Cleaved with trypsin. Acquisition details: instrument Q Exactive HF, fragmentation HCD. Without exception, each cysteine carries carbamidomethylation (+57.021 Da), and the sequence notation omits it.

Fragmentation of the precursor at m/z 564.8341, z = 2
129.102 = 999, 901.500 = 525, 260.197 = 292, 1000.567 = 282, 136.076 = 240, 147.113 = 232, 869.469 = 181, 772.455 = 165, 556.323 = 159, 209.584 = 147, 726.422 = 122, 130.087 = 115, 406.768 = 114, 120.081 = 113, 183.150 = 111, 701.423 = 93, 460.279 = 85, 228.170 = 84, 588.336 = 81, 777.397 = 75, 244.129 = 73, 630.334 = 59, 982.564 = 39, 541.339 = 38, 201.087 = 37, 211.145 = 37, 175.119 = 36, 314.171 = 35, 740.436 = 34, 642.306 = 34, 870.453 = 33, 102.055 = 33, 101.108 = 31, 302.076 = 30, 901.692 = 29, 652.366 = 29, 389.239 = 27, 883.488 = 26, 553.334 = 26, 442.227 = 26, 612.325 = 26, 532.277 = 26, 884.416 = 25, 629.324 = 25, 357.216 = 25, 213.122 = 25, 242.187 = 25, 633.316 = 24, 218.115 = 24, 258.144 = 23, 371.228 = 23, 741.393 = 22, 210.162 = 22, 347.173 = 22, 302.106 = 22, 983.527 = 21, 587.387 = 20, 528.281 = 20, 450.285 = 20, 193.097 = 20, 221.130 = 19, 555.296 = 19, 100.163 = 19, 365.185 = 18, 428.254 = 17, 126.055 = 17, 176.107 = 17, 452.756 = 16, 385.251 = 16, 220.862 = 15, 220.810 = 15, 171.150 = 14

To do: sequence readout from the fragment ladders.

Precursor at m/z 564.8341 and 2+, hence neutral mass 1127.654 Da.

y series, C-terminal residue first, counted from water plus a proton (19.018):
y1 147.113: +128.095 = K
y2 260.197: +113.084 = L/I
y3 389.239: +129.042 = E
y4 460.279: +71.040 = A
y5 588.336: +128.057 = Q
y6 701.423: +113.087 = L/I
y7 772.455: +71.032 = A
y8 901.500: +129.045 = E
y9 1000.567: +99.067 = V
Interval from the last y ion to the full peptide (MH+): 128.09 = K

For the b series, read from the N-terminus and start from a proton (1.007):
b2 228.170: +227.163 = a gap consistent with K + V
b3 357.216: +129.046 = E
b4 428.254: +71.038 = A
b5 541.339: +113.085 = L/I
b7 740.436: +199.097 = a gap consistent with A + Q
b8 869.469: +129.033 = E
b9 982.564: +113.095 = L/I
Last b -> MH+ - H2O (whole peptide): 128.09 = K

Calculated mass 1127.655 Da; matched peptide KVEALQAEIK. The ladders do not distinguish L from I.

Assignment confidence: 0.99
Ions assigned: 101.108 -> a1, 102.055 -> imm(E), 129.102 -> y1-H2O, 130.087 -> y1-NH3, 147.113 -> y1, 201.087 -> int(EA), 210.162 -> b2-H2O, 211.145 -> b2-NH3, 228.170 -> b2, 242.187 -> y2-H2O, 260.197 -> y2, 314.171 -> int(EAL), 357.216 -> b3, 371.228 -> y3-H2O, 389.239 -> y3, 428.254 -> b4, 442.227 -> int(EALQ), 460.279 -> y4, 541.339 -> b5, 556.323 -> precursor-NH3^2+, 588.336 -> y5, 652.366 -> b6-NH3, 701.423 -> y6, 740.436 -> b7, 772.455 -> y7, 869.469 -> b8, 883.488 -> y8-H2O, 901.500 -> y8, 982.564 -> b9, 983.527 -> y9-NH3, 1000.567 -> y9